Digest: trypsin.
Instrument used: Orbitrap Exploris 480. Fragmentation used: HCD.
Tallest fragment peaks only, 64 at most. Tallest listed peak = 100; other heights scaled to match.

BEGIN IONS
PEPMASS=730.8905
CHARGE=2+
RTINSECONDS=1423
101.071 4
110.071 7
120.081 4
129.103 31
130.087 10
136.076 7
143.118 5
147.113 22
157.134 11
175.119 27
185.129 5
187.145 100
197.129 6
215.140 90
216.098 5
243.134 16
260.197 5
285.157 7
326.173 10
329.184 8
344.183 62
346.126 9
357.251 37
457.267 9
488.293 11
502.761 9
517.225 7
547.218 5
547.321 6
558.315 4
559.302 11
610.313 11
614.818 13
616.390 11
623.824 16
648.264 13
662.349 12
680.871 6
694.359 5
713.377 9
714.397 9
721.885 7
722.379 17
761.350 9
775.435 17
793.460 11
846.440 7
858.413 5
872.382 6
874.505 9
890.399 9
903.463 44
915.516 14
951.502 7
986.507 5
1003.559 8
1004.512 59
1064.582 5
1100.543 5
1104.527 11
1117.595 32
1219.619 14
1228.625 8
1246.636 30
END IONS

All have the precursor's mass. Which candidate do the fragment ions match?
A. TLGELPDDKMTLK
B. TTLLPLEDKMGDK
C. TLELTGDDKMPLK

TLELTGDDKMPLK (C). The b and y ion matches total 6 for A, 1 for B and 18 for C.

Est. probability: 0.99
Labelled peaks:
129.10 y1-18
130.09 y1-17
147.11 y1
187.15 a2
197.13 b2-18
215.14 b2
243.13 int. LE
260.20 y2
326.17 b3-18
344.18 b3
357.25 y3
457.27 b4
488.29 y4
502.76 y9^2+
558.32 b5
559.30 y10^2+
614.82 y11-18^2+
616.39 y5
623.82 y11^2+
721.89 precursor-18^2+
722.38 precursor-17^2+
846.44 y7
903.46 y8
986.51 y9-18
1004.51 y9
1104.53 b10
1117.60 y10
1228.63 y11-18
1246.64 y11